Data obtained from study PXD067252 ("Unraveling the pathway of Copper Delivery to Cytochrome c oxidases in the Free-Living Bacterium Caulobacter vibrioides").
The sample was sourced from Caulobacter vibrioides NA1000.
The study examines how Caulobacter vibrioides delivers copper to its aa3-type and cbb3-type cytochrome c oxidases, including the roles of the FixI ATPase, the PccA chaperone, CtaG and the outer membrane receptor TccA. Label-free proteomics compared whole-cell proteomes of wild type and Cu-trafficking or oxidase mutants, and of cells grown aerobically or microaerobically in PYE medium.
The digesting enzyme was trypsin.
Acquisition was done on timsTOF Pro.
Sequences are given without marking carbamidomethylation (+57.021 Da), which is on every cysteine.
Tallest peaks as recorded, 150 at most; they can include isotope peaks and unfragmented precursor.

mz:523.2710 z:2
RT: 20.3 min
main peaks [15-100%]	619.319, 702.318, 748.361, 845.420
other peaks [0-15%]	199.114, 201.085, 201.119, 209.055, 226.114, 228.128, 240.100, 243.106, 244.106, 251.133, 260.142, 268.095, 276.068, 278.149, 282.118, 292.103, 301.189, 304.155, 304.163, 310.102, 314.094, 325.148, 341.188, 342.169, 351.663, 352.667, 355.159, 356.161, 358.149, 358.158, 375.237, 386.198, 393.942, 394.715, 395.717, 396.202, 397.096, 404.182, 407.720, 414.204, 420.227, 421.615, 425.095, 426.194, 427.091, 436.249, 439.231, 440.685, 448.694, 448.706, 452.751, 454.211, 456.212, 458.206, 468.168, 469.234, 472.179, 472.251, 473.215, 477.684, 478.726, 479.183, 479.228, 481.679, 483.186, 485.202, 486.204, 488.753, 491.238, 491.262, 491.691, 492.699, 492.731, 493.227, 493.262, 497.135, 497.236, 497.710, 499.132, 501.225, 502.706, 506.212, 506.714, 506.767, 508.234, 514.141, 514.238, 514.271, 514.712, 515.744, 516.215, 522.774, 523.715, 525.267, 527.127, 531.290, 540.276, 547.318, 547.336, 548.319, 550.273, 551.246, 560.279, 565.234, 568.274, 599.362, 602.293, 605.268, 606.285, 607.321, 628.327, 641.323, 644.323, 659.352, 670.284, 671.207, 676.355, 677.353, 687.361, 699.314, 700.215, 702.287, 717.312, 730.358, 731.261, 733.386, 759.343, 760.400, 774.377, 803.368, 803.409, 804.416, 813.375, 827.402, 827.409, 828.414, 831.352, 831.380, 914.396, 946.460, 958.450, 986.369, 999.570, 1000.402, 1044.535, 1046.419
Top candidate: VTPEQAAAMK - 0.99
Elemental formula: C44H76N12O15S; Matched intensity: 38%; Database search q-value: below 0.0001; Organism: Caulobacter vibrioides; Order not shown by the fragments: M9-K10
Ion assignments:
  201.119 b2
  260.142 y2-H2O
  278.149 y2
  355.159 int. PEQ
  414.204 y8-H2O²⁺
  420.227 y4
  426.194 int. PEQA
  491.262 y5
  497.236 int. PEQAA
  602.293 y6-NH3
  619.319 y6
  730.358 y7-H2O
  748.361 y7
  827.409 y8-H2O
  828.414 y8-H2O M+1
  845.420 y8
  946.460 y9